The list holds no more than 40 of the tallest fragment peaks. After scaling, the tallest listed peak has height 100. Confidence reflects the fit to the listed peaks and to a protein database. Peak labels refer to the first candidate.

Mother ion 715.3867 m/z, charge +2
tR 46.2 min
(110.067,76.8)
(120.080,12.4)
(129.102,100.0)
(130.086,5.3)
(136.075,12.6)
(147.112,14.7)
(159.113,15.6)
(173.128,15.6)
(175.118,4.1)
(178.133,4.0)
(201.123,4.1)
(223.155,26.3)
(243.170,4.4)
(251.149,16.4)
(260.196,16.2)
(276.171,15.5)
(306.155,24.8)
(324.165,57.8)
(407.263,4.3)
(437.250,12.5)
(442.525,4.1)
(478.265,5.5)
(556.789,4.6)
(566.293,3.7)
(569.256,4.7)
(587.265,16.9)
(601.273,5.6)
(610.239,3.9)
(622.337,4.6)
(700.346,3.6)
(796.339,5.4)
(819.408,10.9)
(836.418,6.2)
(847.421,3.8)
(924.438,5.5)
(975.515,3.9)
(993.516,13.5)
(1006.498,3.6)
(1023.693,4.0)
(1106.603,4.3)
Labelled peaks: 120.080 F immonium | 159.113 a2 | 243.170 y2-NH3 | 260.196 y2 | 306.155 b3-H2O | 324.165 b3 | 407.263 y3 | 437.250 b4 | 566.293 b5 | 622.337 y10^2+ | 796.339 b7 | 924.438 b8 | 975.515 y8-H2O | 993.516 y8 | 1106.603 y9
Assignment: SVHIEDDKVFKL
Confidence in the match: near certain
Competing matches: none close
PTMs: none
Calculated mass: 1428.7613 Da
Error: -1.7 ppm
Bonds covered: 8 of 11
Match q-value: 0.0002
From protein: Nucleotide sugar dehydrogenase (HMPREF9195_00266, A0AA87NT00)
Position in protein: 429-440
Neutral mass: 1428.759 Da
Residues whose order the peaks leave open: S1-V2, K11-L12

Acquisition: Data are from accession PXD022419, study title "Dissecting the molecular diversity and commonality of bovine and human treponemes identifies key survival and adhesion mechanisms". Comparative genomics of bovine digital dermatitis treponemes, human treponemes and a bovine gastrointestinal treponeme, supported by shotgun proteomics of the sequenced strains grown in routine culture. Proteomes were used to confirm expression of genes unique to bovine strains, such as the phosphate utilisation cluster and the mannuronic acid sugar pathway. Recorded for this sample: material: cell pellet. Digested with trypsin. Tandem mass spectra were obtained on Q Exactive.